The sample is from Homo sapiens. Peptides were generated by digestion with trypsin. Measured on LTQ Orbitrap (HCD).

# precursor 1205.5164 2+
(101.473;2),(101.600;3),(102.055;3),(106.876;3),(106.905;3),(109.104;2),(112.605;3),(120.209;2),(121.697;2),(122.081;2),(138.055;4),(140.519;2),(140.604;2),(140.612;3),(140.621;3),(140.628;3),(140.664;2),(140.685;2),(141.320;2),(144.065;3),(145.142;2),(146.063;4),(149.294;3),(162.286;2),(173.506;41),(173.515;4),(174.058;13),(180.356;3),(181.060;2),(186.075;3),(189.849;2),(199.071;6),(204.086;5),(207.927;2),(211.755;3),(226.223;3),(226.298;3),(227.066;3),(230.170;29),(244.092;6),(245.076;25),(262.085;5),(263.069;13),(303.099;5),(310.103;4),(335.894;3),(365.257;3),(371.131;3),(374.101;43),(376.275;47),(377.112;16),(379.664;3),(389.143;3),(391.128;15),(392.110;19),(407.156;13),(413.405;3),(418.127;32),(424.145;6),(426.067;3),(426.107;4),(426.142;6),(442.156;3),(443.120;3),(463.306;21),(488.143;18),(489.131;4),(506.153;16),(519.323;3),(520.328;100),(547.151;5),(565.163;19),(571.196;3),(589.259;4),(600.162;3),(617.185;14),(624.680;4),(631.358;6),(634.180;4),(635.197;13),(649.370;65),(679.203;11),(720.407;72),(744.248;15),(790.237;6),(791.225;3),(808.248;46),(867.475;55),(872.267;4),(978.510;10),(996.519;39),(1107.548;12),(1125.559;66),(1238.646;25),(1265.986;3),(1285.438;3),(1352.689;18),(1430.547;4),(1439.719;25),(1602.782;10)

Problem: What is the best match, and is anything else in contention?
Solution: [+42.0106]-MEDM[+15.9949]NEYSNIEEFAEGSK[+229.1629]
Confidence: very high, 99%

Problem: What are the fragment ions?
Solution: 376.275: y1 | 463.306: y2 | 520.328: y3 | 649.370: y4 | 720.407: y5 | 867.475: y6 | 996.519: y7 | 1125.559: y8 | 1238.646: y9 | 1352.689: y10 | 1439.719: y11 | 1602.782: y12 | 174.058: b1 | 303.099: b2 | 418.127: b3 | 565.163: b4 | 679.203: b5 | 808.248: b6 | 631.358: y4-H2O | 978.510: y7-H2O | 1107.548: y8-H2O | 547.151: b4-H2O | 744.248: b6-CH4SO | 790.237: b6-H2O | 791.225: b6-NH3 | 146.063: a1 | 227.066: internal ED-H2O | 244.092: internal NE | 245.076: internal ED | 262.085: internal M[+15.9949]N | 263.069: internal DM[+15.9949] | 374.101: internal EDM[+15.9949]-H2O | 377.112: internal DM[+15.9949]N | 389.143: internal NEY-H2O | 391.128: internal M[+15.9949]NE | 392.110: internal EDM[+15.9949] | 407.156: internal NEY | 506.153: internal EDM[+15.9949]N | 102.055: immonium E | 230.170: whole tag

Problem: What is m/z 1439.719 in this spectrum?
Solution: Peak m/z 1439.719 -> y11: the last 11 residues (SNIEEFAEGSK), charge 1+.

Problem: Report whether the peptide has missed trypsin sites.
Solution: It has none.